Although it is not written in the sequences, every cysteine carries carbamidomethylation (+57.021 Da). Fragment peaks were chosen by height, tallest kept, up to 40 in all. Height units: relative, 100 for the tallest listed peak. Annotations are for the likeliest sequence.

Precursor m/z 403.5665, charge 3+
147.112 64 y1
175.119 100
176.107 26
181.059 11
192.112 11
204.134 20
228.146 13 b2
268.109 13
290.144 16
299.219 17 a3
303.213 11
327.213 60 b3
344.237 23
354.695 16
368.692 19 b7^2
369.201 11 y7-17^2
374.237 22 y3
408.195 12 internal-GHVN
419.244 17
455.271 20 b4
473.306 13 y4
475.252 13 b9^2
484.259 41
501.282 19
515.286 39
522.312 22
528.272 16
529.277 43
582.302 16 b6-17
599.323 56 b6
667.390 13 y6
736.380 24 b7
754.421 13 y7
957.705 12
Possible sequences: {"RAVQSGHVNLK": "very high, 99%"}
PTMs: none
Calculated monoisotopic mass: 1207.6786 Da
Cleavages seen: 9 of 10
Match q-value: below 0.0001
Protein: Transcription initiation factor TFIID subunit 7 (TAF7, Q15545)
Protein positions: 30-40
Protein's organism: Homo sapiens
Order taken from the database: R1-A2

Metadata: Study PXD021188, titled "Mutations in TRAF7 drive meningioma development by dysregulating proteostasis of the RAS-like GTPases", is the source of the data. Sample: Homo sapiens. Recorded for this sample: material: primary meningeal cells; extract: tryptic digest, total proteome. Digestion of the proteins employed trypsin. The instrument was Q Exactive HF.